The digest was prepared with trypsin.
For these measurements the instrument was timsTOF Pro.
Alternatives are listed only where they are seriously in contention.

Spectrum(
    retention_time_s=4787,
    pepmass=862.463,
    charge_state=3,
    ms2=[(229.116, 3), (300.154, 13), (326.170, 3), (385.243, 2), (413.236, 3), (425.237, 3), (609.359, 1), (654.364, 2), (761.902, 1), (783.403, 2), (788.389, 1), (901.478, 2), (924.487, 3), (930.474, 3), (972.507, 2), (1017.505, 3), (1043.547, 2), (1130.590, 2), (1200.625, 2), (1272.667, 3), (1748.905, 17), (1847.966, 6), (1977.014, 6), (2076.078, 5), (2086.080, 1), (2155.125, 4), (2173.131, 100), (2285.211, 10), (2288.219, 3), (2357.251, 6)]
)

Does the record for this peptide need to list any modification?
The answer is no.

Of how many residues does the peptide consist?
24 amino acid residues.

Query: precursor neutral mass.
Subtract 1.00728 from the m/z and multiply the result by 3: 2584.367 Da.

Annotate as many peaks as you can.
  654.364 y_6
  783.403 y_7
  930.474 y_8
  1017.505 y_9
  1130.590 y_10
  1272.667 y_12
  761.902 y_14++
  1748.905 y_16
  1847.966 y_17
  924.487 y_17++
  1977.014 y_18
  2076.078 y_19
  2173.131 y_20
  2357.251 y_22
  229.116 b_2
  300.154 b_3
  413.236 b_4
  609.359 b_6
  1200.625 b_11
  2155.125 y_20-H2O
  385.243 a_4
  326.170 int. PVE
  425.237 int. PVEV

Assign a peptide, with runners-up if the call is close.
VEALPVEVPEHIAALSFETHAVAR
Estimated confidence: 99%

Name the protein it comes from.
Vitellogenin-like (LOC113039913, A0A6P6J7D4, Carassius auratus), residues 897 to 920.

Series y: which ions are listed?
y6, y7, y8, y9, y10, y12, y14, y16, y17, y18, y19, y20 and y22.